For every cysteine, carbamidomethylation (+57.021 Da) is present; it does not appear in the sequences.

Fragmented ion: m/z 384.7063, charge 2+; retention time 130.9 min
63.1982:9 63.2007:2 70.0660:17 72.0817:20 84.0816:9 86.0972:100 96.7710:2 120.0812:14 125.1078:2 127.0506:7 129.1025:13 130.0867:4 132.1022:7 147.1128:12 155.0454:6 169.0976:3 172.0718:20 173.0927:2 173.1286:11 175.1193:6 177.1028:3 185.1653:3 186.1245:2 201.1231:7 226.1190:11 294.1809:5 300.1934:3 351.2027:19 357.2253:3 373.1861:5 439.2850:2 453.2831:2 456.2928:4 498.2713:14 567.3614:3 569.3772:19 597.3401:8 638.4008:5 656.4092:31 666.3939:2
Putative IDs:
* GNVFGFK (confidence 99%)
Precursor error: +1.8 ppm
Share of listed intensity explained: 34%
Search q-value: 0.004
Measured neutral mass: 767.398 Da
Cleavage: one end was not made by the enzyme
Annotation:
- 72.0817: Imm-V
- 84.0816: Imm-K-NH3
- 120.0812: Imm-F
- 129.1025: y(1)-H2O
- 130.0867: y(1)-NH3
- 147.1128: y(1)
- 155.0454: b(2)-NH3
- 172.0718: b(2)
- 294.1809: y(2)
- 351.2027: y(3)
- 498.2713: y(4)
- 597.3401: y(5)

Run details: The protein sample was treated with trypsin for digestion. Instrument: Q Exactive (fragmentation by HCD).